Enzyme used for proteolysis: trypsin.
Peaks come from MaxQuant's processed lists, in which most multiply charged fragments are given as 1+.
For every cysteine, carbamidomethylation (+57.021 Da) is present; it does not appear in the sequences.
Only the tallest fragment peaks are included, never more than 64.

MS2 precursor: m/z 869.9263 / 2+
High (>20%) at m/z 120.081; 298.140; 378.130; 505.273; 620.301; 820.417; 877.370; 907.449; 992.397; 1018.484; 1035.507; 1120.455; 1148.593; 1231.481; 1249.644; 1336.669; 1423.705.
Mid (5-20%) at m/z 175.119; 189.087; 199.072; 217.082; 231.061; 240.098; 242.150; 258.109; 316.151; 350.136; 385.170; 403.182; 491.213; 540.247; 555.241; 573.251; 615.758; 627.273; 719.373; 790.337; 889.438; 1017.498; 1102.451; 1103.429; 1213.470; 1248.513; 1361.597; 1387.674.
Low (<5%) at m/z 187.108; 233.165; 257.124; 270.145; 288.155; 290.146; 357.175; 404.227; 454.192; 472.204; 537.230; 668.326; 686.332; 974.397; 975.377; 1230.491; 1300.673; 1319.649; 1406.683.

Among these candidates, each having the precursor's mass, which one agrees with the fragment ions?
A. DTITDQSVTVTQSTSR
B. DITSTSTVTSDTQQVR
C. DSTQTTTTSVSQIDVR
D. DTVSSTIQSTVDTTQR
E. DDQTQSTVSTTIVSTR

Selected: D, DTVSSTIQSTVDTTQR. Per candidate, the matched b and y ions number 2 for A, 1 for B, 1 for C, 15 for D and 2 for E.

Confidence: secure, 99%
Peak labels:
y1	175.119
y3	404.227
y4	505.273
y5	620.301
y6	719.373
y7	820.417
y8	907.449
y9	1035.507
y10	1148.593
y11	1249.644
y12	1336.669
y13	1423.705
b2	217.082
b3	316.151
b4	403.182
y8-H2O	889.438
y9-H2O	1017.498
y9-NH3	1018.484
y12-NH3	1319.649
y13-NH3	1406.683
b2-H2O	199.072
b3-H2O	298.140
b4-H2O	385.170
b5-H2O	472.204
b6-H2O	573.251
b7-H2O	686.332
a2	189.087
a3	288.155
VS internal	187.108
IQ internal	242.150